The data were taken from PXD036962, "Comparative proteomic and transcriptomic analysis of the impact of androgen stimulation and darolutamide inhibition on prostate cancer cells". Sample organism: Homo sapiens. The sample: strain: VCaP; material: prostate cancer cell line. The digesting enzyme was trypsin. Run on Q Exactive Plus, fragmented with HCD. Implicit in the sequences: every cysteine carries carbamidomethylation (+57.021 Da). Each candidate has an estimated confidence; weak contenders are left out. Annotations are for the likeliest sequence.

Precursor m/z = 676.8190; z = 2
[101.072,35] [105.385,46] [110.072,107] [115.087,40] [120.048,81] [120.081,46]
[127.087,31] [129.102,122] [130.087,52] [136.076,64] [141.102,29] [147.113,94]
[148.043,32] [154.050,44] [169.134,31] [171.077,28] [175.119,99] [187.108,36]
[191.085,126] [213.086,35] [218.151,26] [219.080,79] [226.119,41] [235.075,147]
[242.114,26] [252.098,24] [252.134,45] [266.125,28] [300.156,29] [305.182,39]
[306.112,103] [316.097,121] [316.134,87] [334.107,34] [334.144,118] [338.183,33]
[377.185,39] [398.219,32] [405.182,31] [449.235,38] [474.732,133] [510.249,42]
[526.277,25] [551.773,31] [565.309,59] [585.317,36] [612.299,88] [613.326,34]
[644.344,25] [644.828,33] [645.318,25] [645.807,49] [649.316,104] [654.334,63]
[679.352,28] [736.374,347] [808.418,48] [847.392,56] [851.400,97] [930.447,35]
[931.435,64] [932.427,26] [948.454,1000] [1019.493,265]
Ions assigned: {"136.076": "imm. Y", "175.119": "y1", "187.108": "b2", "191.085": "internal M(+15.99)A-28", "213.086": "internal PD", "219.080": "internal M(+15.99)A", "235.075": "internal SM(+15.99)", "306.112": "internal SM(+15.99)A", "316.134": "b3-18", "334.144": "b3", "338.183": "y2", "377.185": "a4", "405.182": "b4", "474.732": "y9^2+", "510.249": "y10^2+", "565.309": "y5", "679.352": "y6", "736.374": "y7", "851.400": "y8", "930.447": "y9-18", "931.435": "y9-17", "948.454": "y9", "1019.493": "y10"}
Putative peptide: VSM(+15.99)APDGNGGLYR
Conf.: 99%
Monoisotopic mass: 1351.6190 Da | Precursor error: +3.2 ppm | Bonds covered: 9 of 12 | From protein: UDP-N-acetylhexosamine pyrophosphorylase (UAP1, Q16222)